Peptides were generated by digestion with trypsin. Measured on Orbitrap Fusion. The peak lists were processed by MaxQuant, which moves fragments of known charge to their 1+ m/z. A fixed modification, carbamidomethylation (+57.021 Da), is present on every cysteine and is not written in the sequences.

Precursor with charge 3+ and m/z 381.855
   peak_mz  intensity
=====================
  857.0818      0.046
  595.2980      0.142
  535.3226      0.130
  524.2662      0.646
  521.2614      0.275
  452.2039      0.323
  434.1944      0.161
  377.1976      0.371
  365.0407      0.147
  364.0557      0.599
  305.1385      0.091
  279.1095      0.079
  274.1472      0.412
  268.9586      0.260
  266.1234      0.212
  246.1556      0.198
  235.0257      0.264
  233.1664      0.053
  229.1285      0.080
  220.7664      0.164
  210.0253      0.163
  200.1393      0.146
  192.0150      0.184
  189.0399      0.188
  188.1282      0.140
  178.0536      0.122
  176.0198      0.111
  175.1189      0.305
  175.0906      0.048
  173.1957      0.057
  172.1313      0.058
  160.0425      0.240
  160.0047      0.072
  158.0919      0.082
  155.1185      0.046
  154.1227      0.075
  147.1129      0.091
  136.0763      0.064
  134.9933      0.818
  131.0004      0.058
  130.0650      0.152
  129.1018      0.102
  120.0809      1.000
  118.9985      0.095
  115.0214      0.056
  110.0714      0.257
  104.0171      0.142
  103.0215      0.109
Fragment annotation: 175.1189 -> y1 | 246.1556 -> y2 | 377.1976 -> y3 | 524.2662 -> y4 | 595.2980 -> y5 | 266.1234 -> b2 | 452.2039 -> b3 | 158.0919 -> y1-NH3 | 229.1285 -> y2-NH3 | 434.1944 -> b3-H2O | 110.0714 -> immonium H | 120.0809 -> immonium F
Candidate peptides: {"HQWPAFMAR": "almost certain"}
Modified residues: none; Molecular formula: C53H74N16O11S; Monoisotopic mass: 1142.5444 Da; Matched intensity: 39%; Backbone bonds with an ion: 7 of 8; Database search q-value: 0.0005; Observed mass: 1142.543 Da; Residues the ladder does not order: H1-Q2